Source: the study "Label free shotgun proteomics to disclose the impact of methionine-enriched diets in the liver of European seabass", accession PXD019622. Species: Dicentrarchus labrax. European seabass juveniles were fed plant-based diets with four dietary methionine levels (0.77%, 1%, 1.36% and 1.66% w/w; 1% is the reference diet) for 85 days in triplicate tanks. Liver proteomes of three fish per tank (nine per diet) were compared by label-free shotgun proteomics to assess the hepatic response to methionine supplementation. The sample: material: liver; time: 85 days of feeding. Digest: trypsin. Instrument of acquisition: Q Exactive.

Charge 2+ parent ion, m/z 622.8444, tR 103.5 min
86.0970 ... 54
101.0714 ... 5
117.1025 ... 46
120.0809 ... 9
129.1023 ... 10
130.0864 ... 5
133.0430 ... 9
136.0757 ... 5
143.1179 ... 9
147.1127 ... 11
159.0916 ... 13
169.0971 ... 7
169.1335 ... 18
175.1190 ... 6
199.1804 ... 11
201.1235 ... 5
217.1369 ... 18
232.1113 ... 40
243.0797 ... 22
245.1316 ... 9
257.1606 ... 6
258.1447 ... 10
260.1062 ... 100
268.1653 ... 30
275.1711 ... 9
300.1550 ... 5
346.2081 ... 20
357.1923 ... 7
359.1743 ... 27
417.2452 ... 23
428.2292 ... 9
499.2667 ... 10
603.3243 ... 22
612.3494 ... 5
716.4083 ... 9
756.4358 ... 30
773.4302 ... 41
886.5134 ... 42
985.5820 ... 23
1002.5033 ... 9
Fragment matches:
m/z 260.11: b2
m/z 86.10: imm L/I
m/z 886.51: y8
m/z 773.43: y7
m/z 232.11: a2
m/z 359.17: b3
m/z 985.58: y9
m/z 417.25: y4
m/z 603.32: y5
m/z 346.21: y3
m/z 159.09: imm W
m/z 147.11: y1
m/z 129.10: y1-H2O
m/z 258.14: y2-NH3
m/z 275.17: y2
m/z 133.04: imm C(cam)
m/z 716.41: y6
m/z 428.23: int. GLWA
m/z 357.19: int. GLW
m/z 257.16: y2-H2O
m/z 130.09: y1-NH3
m/z 101.07: imm Q
Candidate: VC[Carbamidomethyl]VLGLWAAQK (99%)
Mods: carbamidomethylation on C2
Chemical formula: C57H93N15O14S
Explained intensity: 66%
Cleavages seen: 9 of 10
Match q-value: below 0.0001
Protein: Zgc:152830 (zgc:152830, A0A8C4IL49)
Taxon: Dicentrarchus labrax
Precursor neutral mass: 1243.674 Da
Order taken from the database: V1-C2